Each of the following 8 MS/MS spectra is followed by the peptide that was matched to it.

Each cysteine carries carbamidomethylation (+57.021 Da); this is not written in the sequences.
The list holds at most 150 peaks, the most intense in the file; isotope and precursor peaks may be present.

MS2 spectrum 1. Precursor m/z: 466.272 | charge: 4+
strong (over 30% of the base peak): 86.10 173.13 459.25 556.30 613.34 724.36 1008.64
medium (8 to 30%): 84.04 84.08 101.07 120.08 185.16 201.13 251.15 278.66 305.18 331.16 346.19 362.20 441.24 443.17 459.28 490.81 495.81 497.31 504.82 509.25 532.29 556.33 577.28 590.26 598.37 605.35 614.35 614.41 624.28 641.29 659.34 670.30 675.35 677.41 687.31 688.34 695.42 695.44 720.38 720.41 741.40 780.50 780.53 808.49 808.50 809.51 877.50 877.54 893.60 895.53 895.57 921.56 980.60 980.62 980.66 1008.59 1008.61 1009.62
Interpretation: TVLQRPLSLIQGPPGTGK 0.99
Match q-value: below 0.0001; Source protein: Regulator of nonsense transcripts 1 (UPF1, Q92900); Protein positions: 492-509; Species: Homo sapiens; Measured neutral mass: 1861.059 Da
Identified fragments: 84.08 -> imm. K-NH3 | 86.10 -> imm. L/I | 101.07 -> imm. Q | 173.13 -> a2 | 201.13 -> b2 | 278.66 -> y6^2 | 305.18 -> y3 | 362.20 -> y4 | 441.24 -> y5-H2O | 459.25 -> y5 | 495.81 -> b9-H2O^2 | 504.82 -> b9^2 | 556.30 -> y6 | 598.37 -> b5 | 613.34 -> y7 | 677.41 -> b6-H2O | 695.42 -> b6 | 724.36 -> y8-NH3 | 741.40 -> y8 | 808.50 -> b7 | 877.54 -> b8-H2O | 895.53 -> b8 | 980.62 -> a9 | 1008.61 -> b9

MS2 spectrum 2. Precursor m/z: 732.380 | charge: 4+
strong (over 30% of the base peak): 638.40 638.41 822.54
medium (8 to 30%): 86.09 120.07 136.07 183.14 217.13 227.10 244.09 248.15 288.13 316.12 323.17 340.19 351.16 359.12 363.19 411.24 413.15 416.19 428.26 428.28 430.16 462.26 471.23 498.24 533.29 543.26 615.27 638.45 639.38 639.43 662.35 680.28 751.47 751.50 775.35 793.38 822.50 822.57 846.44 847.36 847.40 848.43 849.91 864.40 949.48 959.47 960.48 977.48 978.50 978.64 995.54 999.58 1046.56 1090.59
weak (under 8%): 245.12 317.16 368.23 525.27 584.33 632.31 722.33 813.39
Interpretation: MTEFGNLALIDQDAGQEDGVAIPLPGVR 0.90
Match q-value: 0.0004; Source protein: Periodic tryptophan protein 2 homolog (PWP2, Q15269); Protein positions: 663-690; Species: Homo sapiens; Measured neutral mass: 2925.491 Da
Identified fragments: 359.12 -> internal DQD | 411.24 -> y4-NH3 | 428.26 -> y4 | 430.16 -> internal DQDA | 638.40 -> y6 | 680.28 -> b6 | 751.47 -> y7 | 775.35 -> b7-H2O | 822.54 -> y8 | 847.36 -> b8-NH3 | 864.40 -> b8 | 949.48 -> a9 | 959.47 -> b9-H2O | 977.48 -> b9

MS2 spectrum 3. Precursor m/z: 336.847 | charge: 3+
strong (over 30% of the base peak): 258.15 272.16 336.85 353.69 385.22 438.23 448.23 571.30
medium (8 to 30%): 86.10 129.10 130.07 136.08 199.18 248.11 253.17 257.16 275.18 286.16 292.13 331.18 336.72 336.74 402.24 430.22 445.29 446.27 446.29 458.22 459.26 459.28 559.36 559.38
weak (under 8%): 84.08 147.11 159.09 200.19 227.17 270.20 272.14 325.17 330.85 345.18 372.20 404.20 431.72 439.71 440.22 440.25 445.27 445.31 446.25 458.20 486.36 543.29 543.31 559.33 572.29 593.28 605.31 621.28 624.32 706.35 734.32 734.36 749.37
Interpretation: IRDWYQK 0.99
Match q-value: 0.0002; Source protein: Keratin, type I cytoskeletal 19 (KRT19, P08727); Protein positions: 112-118; Species: Homo sapiens; Measured neutral mass: 1007.519 Da
Identified fragments: 84.08 -> imm. K-NH3 | 86.10 -> imm. L/I | 129.10 -> y1-H2O | 136.08 -> imm. Y | 147.11 -> y1 | 159.09 -> imm. W | 253.17 -> b2-NH3 | 257.16 -> y2-H2O | 258.15 -> y2-NH3 | 270.20 -> b2 | 275.18 -> y2 | 286.16 -> b4^2 | 330.85 -> precursor-H2O^3 | 331.18 -> precursor-NH3^3 | 336.85 -> precursor^3 | 385.22 -> b3 | 431.72 -> b6^2 | 438.23 -> y3 | 439.71 -> y6-NH3^2 | 448.23 -> y6^2 | 571.30 -> b4 | 621.28 -> internal RDWY | 624.32 -> y4 | 734.36 -> b5

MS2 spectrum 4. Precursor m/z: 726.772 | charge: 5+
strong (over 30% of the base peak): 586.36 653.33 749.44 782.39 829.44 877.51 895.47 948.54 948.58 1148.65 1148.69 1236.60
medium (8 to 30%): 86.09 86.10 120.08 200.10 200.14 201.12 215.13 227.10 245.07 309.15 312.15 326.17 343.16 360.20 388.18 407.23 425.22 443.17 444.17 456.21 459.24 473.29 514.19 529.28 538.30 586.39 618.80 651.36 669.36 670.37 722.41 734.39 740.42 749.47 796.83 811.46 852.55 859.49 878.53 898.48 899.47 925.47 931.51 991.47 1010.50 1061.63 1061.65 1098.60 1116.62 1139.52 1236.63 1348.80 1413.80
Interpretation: AQDEIPALSVSRPQTGLSFLGPEPEDLEDLYSR 0.90
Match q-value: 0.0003; Source protein: 26S proteasome regulatory subunit 6B (PSMC4, P43686); Protein positions: 11-43; Species: Homo sapiens; Measured neutral mass: 3628.824 Da
Identified fragments: 86.10 -> imm. L/I | 200.10 -> b2 | 425.22 -> y3 | 444.17 -> b4 | 538.30 -> y4 | 618.80 -> y10^2 | 653.33 -> y5 | 782.39 -> y6 | 895.47 -> y7 | 925.47 -> b9 | 1010.50 -> y8 | 1139.52 -> y9 | 1236.60 -> y10

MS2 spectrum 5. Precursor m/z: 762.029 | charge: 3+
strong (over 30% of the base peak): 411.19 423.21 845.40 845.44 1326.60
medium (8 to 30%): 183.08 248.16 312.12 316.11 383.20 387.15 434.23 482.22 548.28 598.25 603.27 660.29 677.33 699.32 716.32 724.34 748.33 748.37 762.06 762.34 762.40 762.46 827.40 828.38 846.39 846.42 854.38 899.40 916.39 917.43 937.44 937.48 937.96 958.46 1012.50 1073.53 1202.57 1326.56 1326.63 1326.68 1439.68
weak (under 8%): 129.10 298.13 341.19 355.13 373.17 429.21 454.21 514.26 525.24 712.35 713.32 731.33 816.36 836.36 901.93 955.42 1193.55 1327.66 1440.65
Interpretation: [-17.0265]-QAEVANQETKEDLPAENGETK 0.99
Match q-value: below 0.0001; Source protein: Non-histone chromosomal protein HMG-14 (HMGN1, P05114); Protein positions: 62-82; Species: Homo sapiens; Measured neutral mass: 2283.065 Da
Identified fragments: 183.08 -> b2 | 248.16 -> y2 | 312.12 -> b3 | 383.20 -> a4 | 411.19 -> b4 | 423.21 -> y8^2 | 434.23 -> y4 | 482.22 -> b5 | 548.28 -> y5 | 660.29 -> y6-NH3 | 724.34 -> b7 | 731.33 -> y7-NH3 | 827.40 -> y8-H2O | 828.38 -> y8-NH3 | 836.36 -> b8-NH3 | 845.40 -> y8 | 901.93 -> y16^2 | 917.43 -> b17-NH3^2 | 937.44 -> y17^2 | 1073.53 -> y10 | 1193.55 -> b11-H2O | 1202.57 -> y11 | 1326.60 -> b12 | 1439.68 -> b13

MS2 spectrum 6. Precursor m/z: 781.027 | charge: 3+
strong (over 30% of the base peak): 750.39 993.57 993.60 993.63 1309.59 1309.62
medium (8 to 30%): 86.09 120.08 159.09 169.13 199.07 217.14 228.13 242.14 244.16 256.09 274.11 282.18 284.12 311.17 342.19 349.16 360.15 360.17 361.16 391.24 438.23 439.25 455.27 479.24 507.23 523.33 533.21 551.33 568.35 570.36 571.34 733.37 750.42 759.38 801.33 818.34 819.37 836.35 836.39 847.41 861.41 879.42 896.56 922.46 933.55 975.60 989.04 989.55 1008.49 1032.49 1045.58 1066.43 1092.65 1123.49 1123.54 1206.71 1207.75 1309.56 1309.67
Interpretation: TSQGNSFNPVWDEEPFDFPK 0.90
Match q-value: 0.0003; Source protein: 1-phosphatidylinositol 4,5-bisphosphate phosphodiesterase beta-3 (PLCB3, Q01970); Protein positions: 766-785; Species: Homo sapiens; Measured neutral mass: 2340.059 Da
Identified fragments: 120.08 -> imm. F | 391.24 -> y3 | 750.39 -> y6 | 818.34 -> b8-H2O | 836.35 -> b8 | 861.41 -> y7-H2O | 879.42 -> y7 | 1032.49 -> b10 | 1123.49 -> y9 | 1309.56 -> y10

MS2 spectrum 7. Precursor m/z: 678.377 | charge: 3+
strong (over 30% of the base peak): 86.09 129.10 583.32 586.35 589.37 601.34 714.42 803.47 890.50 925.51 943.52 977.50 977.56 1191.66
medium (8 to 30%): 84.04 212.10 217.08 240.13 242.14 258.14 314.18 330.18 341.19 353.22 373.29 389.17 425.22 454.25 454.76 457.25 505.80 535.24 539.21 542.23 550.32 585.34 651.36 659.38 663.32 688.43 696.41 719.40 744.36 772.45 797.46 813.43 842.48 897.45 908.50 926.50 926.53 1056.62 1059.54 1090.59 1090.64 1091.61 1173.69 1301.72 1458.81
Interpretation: EKTELLQTLSSDVSELLK 0.90
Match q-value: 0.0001; Source protein: Centromere protein F (CENPF, P49454); Protein positions: 2011-2028; Species: Homo sapiens; Measured neutral mass: 2032.109 Da
Identified fragments: 86.09 -> imm. L/I | 240.13 -> b2-H2O | 258.14 -> b2 | 341.19 -> b3-H2O | 373.29 -> y3 | 389.17 -> internal SSDV | 583.32 -> b5-H2O | 589.37 -> y5 | 651.36 -> y12-H2O^2 | 688.43 -> y6 | 696.41 -> b6-H2O | 714.42 -> b6 | 803.47 -> y7 | 842.48 -> b7 | 890.50 -> y8 | 925.51 -> b8-H2O | 926.50 -> b8-NH3 | 943.52 -> b8 | 977.50 -> y9 | 1056.62 -> b9 | 1090.59 -> y10 | 1191.66 -> y11 | 1301.72 -> y12-H2O

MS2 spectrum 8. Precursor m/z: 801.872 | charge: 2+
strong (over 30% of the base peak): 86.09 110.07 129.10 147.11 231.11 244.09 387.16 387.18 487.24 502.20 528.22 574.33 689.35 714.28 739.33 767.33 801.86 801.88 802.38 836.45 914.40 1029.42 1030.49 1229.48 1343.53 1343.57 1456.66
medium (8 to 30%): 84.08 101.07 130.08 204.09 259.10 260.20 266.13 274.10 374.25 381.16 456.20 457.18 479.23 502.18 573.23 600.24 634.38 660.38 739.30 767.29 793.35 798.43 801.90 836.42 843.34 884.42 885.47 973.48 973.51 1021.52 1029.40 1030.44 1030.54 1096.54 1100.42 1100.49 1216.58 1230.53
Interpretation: [-17.0265]-QFQDAGHFDAENIK 0.99
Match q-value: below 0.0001; Source protein: Spectrin alpha chain, non-erythrocytic 1 (SPTAN1, Q13813); Protein positions: 743-756; Species: Homo sapiens; Measured neutral mass: 1601.729 Da
Identified fragments: 86.09 -> imm. L/I | 101.07 -> imm. Q | 110.07 -> imm. H | 147.11 -> y1 | 231.11 -> a2 | 244.09 -> internal DAG | 259.10 -> b2 | 260.20 -> y2 | 266.13 -> internal AGH | 387.16 -> b3 | 457.18 -> internal GHFD | 487.24 -> y8^2 | 502.20 -> b4 | 573.23 -> b5 | 574.33 -> y5 | 689.35 -> y6 | 767.33 -> b7 | 793.35 -> precursor-NH3^2 | 836.42 -> y7 | 973.48 -> y8 | 1029.40 -> b9 | 1030.49 -> y9 | 1216.58 -> y11 | 1229.48 -> b11 | 1343.53 -> b12

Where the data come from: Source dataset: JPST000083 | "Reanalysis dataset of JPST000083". Derived from Homo sapiens. Peptides were produced with trypsin as the protease. Instrument for these spectra: TripleTOF 5600.